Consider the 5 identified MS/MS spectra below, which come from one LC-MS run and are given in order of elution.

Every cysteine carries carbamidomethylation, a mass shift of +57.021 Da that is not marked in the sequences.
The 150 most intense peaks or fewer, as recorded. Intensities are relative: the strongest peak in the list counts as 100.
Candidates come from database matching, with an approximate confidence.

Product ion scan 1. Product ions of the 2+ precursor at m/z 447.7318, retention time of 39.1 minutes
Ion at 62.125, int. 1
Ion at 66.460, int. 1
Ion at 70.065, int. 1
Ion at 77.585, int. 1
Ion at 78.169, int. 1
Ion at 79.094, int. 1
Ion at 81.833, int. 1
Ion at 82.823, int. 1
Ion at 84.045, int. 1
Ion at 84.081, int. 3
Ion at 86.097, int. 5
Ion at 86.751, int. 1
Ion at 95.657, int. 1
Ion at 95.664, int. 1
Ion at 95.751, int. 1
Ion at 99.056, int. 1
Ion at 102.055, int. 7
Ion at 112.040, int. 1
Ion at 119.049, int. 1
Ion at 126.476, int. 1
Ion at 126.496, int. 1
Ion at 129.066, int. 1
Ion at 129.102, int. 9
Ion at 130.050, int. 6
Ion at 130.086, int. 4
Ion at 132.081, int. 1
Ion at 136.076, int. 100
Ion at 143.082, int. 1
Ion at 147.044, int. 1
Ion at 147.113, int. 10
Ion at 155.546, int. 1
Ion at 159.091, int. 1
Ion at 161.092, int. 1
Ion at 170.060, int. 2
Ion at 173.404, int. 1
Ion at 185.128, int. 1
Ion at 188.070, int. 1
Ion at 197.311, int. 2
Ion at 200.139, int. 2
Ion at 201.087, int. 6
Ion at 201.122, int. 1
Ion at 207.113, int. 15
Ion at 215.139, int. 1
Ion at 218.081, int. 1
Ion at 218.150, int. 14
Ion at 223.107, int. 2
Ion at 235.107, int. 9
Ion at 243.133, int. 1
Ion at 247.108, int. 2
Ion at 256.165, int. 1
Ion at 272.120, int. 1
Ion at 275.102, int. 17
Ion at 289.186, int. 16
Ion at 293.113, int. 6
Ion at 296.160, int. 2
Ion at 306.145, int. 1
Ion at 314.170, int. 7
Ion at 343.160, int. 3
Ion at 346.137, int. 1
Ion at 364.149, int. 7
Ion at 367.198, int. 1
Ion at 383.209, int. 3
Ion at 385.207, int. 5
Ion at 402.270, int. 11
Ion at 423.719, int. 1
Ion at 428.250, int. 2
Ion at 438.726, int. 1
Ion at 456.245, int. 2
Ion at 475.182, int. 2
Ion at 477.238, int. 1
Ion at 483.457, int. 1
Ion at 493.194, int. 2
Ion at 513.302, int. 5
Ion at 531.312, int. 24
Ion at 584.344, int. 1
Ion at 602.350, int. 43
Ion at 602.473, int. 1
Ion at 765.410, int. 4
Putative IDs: {"[Acetyl]-SYAEIAAK": "confident"}
Mods: acetylation on the N-terminus | Chemical formula: C40H63N9O14
Peak identities: 136.076 immonium Y, 602.350 y6, 531.312 y5, 275.102 b2-H2O, 289.186 y3, 207.113 YA-CO internal, 218.150 y2, 402.270 y4, 147.113 y1, 235.107 YA internal, 129.102 y1-H2O, 364.149 b3, 102.055 a1, 314.170 AEI internal, 130.050 b1, 201.087 AE internal, 293.113 b2, 513.302 y5-H2O, 86.097 immonium L/I, 385.207 AEIA internal, 130.086 y1-NH3, 765.410 y7, 84.081 immonium K-NH3, 383.209 y7^2, 296.160 AEI-H2O internal, 493.194 b4, 475.182 b4-H2O, 200.139 y2-H2O, 215.139 EI-CO internal, 243.133 EI internal, 438.726 prec-H2O^2, 256.165 IAA internal, 584.344 y6-H2O, 346.137 b3-H2O, 185.128 IA internal, 201.122 y2-NH3, 143.082 AA internal, 84.045 immonium E-H2O

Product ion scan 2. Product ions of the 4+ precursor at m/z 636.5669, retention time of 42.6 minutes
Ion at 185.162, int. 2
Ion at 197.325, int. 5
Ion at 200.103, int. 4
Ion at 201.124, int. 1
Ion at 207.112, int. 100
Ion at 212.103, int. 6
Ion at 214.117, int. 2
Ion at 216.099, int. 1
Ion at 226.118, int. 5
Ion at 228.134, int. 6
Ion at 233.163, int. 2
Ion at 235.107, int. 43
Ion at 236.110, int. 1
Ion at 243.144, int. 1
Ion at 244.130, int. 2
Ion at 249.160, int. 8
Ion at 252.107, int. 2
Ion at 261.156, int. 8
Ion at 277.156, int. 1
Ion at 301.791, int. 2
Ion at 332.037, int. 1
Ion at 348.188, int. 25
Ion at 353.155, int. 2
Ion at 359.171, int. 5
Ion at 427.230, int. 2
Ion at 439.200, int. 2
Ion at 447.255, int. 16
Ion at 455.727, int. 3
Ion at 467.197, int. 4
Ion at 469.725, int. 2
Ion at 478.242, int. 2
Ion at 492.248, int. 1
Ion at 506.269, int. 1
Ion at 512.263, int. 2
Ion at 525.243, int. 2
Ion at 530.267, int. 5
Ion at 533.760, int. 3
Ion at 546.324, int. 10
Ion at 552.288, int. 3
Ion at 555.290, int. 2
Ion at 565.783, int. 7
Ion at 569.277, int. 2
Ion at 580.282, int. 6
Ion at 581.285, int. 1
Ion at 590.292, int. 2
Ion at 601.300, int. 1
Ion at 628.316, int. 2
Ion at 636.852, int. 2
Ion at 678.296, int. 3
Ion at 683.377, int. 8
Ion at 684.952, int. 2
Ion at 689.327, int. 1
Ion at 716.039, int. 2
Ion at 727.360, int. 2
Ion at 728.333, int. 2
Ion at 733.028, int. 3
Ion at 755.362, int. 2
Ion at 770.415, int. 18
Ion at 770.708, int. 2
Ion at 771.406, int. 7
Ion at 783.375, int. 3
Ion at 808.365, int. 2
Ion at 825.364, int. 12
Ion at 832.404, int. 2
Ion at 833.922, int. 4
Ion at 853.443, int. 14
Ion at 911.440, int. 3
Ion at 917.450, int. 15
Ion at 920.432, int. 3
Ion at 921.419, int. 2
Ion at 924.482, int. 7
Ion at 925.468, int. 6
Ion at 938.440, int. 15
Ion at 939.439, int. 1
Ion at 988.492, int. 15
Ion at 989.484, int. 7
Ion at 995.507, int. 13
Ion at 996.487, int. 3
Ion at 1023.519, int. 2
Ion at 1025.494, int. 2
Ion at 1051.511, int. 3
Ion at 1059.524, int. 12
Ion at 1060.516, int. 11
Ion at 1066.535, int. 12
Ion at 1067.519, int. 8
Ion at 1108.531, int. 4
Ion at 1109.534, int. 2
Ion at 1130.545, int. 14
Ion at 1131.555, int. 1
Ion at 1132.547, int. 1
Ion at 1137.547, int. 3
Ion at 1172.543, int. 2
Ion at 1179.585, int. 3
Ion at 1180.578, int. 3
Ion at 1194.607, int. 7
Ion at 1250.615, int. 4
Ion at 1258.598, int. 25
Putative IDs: {"AYINTNHPNFLGAAAAM[Oxidation]SHVVSNK": "confident"}
Mods: oxidation on M17 | Chemical formula: C111H171N33O34S
Peak identities: 207.112 a2, 235.107 b2, 348.188 b3, 1258.598 y13, 770.415 y7, 447.255 y4, 917.450 y8, 988.492 y9, 1130.545 y11, 1059.524 y10, 546.324 y5, 249.160 YI-CO internal, 683.377 y6, 261.156 y2, 924.482 y9-CH4SO, 565.783 y11^2, 925.468 y18-NH3^2, 228.134 IN internal, 212.103 PN internal, 530.267 y10^2, 359.171 PNF internal, 467.197 NTNH internal, 200.103 GAA internal, 911.440 b8, 353.155 TNH internal, 1172.543 b10, 244.130 y2-NH3, 1025.494 b9, 252.107 NH internal, 214.117 AAA internal, 601.300 y12^2, 277.156 YI internal, 492.248 YINT internal, 216.099 NT internal, 243.144 y2-H2O, 236.110 b2+i, 1131.555 y11+i

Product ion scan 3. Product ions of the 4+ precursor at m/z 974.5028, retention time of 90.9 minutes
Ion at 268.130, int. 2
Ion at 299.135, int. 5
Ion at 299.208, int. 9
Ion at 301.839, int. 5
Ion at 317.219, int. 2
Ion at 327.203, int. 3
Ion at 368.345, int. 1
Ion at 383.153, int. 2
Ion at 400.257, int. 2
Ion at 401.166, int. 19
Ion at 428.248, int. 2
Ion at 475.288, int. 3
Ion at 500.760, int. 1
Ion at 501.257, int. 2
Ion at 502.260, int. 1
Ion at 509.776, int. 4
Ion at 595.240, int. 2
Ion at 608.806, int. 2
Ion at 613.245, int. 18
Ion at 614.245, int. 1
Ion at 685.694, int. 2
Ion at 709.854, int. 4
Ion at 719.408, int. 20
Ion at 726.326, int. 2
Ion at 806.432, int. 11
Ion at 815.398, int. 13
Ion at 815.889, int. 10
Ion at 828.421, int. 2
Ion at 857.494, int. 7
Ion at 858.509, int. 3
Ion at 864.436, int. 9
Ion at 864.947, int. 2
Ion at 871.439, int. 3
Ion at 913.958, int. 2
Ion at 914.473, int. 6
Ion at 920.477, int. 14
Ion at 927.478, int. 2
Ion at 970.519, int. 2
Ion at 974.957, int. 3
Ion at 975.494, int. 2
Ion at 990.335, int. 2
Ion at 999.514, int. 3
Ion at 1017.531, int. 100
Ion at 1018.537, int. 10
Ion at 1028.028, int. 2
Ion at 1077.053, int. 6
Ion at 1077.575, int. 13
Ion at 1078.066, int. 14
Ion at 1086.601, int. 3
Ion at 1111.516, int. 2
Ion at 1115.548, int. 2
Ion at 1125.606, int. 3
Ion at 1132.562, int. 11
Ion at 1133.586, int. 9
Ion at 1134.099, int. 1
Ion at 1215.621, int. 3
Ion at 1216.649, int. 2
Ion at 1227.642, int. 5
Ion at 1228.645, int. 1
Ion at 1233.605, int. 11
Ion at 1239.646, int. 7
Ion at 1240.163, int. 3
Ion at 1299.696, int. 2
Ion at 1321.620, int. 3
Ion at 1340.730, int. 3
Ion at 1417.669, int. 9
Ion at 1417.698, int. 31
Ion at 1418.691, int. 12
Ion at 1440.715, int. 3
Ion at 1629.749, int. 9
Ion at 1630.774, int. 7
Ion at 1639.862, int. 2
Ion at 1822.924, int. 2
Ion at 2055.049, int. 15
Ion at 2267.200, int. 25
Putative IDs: {"GVGLTQAEAVLEAGAHVHVVDVLPDPSTDPNSPFSAVAK": "fairly confident"}
Mods: none | Chemical formula: C172H272N46O57
Peak identities: 1017.531 y10, 1417.698 y14, 719.408 y7, 401.166 DPST internal, 613.245 PDPSTD internal, 920.477 y9, 815.398 y16^2, 1418.691 y14+i, 1233.605 y12, 806.432 y8, 1132.562 y11, 1018.537 y10+i, 1629.749 y16, 1133.586 b23^2, 299.208 y3-H2O, 1239.646 b13, 1077.053 b22^2, 299.135 PNS internal, 999.514 y10-H2O, 1215.621 y12-H2O, 475.288 y5, 327.203 b4, 317.219 y3, 1822.924 b19-NH3, 1115.548 y11-NH3, 428.248 b5, 608.806 y12-NH3^2, 500.760 y10-NH3^2, 502.260 PFSAV internal, 614.245 PDPSTD internal+i

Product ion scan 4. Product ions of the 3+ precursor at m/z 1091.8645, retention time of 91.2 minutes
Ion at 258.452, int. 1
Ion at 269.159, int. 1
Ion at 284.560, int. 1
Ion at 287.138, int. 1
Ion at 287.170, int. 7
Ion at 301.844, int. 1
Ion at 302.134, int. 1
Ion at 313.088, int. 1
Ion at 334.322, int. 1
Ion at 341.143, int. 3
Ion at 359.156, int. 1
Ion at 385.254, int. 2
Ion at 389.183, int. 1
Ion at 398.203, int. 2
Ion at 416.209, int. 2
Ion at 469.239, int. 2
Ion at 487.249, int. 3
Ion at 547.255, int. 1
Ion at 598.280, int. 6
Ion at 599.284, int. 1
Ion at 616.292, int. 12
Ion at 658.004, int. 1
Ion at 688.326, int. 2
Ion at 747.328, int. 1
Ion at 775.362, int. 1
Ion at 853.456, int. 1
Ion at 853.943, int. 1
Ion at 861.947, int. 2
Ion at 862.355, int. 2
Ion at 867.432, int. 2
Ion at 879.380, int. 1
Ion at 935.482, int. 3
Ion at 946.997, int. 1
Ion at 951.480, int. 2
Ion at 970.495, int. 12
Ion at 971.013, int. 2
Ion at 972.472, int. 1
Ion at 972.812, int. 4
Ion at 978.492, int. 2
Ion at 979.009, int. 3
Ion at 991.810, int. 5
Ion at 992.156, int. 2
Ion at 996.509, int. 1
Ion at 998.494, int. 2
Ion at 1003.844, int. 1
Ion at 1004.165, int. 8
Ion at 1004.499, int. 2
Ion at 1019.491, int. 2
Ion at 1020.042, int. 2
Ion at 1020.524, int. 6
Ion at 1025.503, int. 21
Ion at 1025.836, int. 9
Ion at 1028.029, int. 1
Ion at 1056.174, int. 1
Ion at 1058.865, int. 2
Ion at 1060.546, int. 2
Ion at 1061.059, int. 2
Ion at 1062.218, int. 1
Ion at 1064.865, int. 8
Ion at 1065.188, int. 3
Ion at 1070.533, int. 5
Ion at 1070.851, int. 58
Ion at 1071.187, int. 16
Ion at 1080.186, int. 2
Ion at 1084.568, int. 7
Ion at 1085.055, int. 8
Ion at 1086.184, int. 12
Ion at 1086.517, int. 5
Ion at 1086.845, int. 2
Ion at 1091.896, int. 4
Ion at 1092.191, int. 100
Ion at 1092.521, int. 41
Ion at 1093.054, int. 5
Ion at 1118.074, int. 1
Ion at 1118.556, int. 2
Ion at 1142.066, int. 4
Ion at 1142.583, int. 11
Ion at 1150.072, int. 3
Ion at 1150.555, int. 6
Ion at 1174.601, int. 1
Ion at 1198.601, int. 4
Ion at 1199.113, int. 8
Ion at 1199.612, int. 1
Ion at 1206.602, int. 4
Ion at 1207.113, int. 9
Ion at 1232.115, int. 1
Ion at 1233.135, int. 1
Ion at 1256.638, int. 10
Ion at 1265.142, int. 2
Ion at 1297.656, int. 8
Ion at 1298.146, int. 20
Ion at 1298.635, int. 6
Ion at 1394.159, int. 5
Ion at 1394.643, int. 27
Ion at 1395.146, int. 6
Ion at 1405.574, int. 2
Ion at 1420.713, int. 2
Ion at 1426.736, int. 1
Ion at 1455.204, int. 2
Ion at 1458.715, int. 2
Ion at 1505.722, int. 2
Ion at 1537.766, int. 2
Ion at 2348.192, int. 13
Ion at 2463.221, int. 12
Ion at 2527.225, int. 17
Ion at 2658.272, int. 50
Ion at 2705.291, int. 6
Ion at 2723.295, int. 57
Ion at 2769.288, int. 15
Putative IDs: {"AETGKEMDLDEVAYGFLTVANETM[Oxidation]TRPIR": "fairly confident"}
Mods: oxidation on M24 | Chemical formula: C140H225N37O49S2
Peak identities: 2658.272 y23, 2527.225 y22, 2769.288 y24-H2O, 1086.184 prec-NH3^3, 616.292 b6, 2463.221 y22-CH4SO, 1207.113 y21^2+i, 287.170 TGK internal, 598.280 b6-H2O, 1086.517 prec-NH3^3+i, 1394.159 y24^2, 1206.602 y21^2, 1150.072 y20^2, 487.249 b5, 341.143 b4-H2O, 862.355 b8, 469.239 b5-H2O, 416.209 ETGK internal, 385.254 y3, 978.492 y17^2, 1086.845 prec-NH3^3+2i, 302.134 b3, 1028.029 y18^2, 359.156 b4, 747.328 b7, 269.159 TGK-H2O internal, 389.183 KEM internal, 1174.601 y21-CH4SO^2, 599.284 b6-H2O+i

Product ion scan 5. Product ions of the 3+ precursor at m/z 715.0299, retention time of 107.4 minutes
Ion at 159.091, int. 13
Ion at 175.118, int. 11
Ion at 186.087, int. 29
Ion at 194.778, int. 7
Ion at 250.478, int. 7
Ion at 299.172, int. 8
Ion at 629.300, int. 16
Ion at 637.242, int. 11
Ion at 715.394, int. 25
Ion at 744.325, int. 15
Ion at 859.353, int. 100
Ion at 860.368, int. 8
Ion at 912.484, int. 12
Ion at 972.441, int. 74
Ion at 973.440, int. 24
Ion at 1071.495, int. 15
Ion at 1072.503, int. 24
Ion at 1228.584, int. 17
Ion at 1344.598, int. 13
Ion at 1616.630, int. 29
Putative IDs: {"ANLLFDEIGVVLDDYQYR": "fairly confident"}
Mods: none | Chemical formula: C98H147N23O31
Peak identities: 859.353 y6, 972.441 y7, 186.087 b2, 973.440 y7+i, 629.300 y4, 744.325 y5, 1071.495 y8, 175.118 y1, 299.172 b3

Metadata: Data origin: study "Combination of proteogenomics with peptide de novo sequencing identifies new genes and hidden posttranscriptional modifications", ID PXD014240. The biological material was derived from Sordaria macrospora. Sample details: strain: R19027 (wild type); genotype: wild type; genome: PRJNA391581; material: mycelium; time: 7 days; medium: BMM liquid medium; method: trypsin digestion, pH 8. Proteins were digested with trypsin.